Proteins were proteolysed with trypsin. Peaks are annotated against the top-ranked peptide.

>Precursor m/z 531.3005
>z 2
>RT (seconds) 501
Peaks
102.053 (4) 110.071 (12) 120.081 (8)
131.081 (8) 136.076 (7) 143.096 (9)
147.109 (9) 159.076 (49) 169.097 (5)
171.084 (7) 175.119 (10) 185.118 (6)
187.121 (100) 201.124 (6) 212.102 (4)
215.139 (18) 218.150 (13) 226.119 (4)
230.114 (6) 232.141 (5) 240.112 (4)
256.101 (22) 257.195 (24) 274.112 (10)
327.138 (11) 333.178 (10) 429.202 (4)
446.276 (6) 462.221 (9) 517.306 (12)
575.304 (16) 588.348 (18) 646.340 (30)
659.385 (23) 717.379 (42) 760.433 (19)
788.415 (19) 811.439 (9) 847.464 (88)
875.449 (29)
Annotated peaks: 175.119 is y1, 446.276 is y4, 517.306 is y5, 588.348 is y6, 659.385 is y7, 760.433 is y8, 847.464 is y9, 215.139 is b2, 788.415 is b9
Plausible peptides:
- TLSTAAAATVR (99%)
Elemental formula: C44H80N14O16 | Calculated mass: 1060.5877 Da | Mass error: -1.2 ppm | Explained intensity: 31% | Measured neutral mass: 1060.586 Da | Order not shown by the fragments: T1-L2, A8-T9